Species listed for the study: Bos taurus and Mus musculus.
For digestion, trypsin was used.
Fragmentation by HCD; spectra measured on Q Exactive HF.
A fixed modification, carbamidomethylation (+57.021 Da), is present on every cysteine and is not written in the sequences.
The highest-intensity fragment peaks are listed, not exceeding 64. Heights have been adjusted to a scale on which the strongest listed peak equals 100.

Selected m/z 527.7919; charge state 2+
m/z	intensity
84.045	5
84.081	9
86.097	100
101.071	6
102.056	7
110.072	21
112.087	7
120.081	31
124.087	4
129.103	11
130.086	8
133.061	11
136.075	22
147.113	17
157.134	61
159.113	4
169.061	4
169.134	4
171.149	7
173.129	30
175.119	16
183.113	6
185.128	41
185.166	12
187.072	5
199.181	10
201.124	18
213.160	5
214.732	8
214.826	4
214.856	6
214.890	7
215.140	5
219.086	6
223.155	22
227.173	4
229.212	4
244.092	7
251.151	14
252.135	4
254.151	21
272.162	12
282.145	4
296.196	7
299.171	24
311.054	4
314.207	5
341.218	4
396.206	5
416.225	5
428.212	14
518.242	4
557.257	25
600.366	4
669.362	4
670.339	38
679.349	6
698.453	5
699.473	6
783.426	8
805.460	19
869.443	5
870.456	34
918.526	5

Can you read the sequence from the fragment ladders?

The precursor ion at m/z 527.7919 carries charge 2+, so its neutral mass is 1053.569 Da.

In the y series, reading runs from the C-terminus and begins at water plus a proton (19.018):
y? 299.171: +280.153 = an unresolved gap
y? 428.212: +129.041 = E
y? 557.257: +129.045 = E
y? 670.339: +113.082 = L/I
y? 783.426: +113.087 = L/I
Interval from the last y ion to the full peptide (MH+): 271.15 = an unresolved gap

b-ion series, N-terminus onward, starting at 1.007 (a proton):
b2 185.128: +184.121 = perhaps A + L/I (order unknown)
b3 272.162: +87.034 = S
b? 870.456: +598.294 = an unresolved gap
MH+ less water exceeds the last b ion by 166.11, corresponding to R(+10.01)

From b 870.456, y 299.171 and the neutral mass: 114.04 = N

What the steps support is <gap 184.121>SLLEENR[+10.0083]; they leave the rest open. Leu and Ile weigh the same, so both are written L.

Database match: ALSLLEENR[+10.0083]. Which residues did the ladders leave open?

184.121: AL, 184.121 by calculation
The peptide's calculated mass is 1053.569 Da.

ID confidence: high, 99%
Annotation:
m/z 299.171: y2 +NR[+10.0083]
m/z 428.212: y3 +E
m/z 557.257: y4 +E
m/z 670.339: y5 +L
m/z 783.426: y6 +L
m/z 185.128: b2 +AL
m/z 272.162: b3 +S
m/z 870.456: b8
m/z 282.145: y2-NH3
m/z 254.151: b3-H2O
m/z 157.134: a2
m/z 173.129: LS-CO internal
m/z 183.113: LS-H2O internal
m/z 199.181: LL-CO internal
m/z 201.124: LS internal
m/z 227.173: LL internal
m/z 244.092: EN internal
m/z 296.196: LSL-H2O internal
m/z 314.207: LSL internal
m/z 84.045: imm E-H2O
m/z 86.097: imm L/I
m/z 102.056: imm E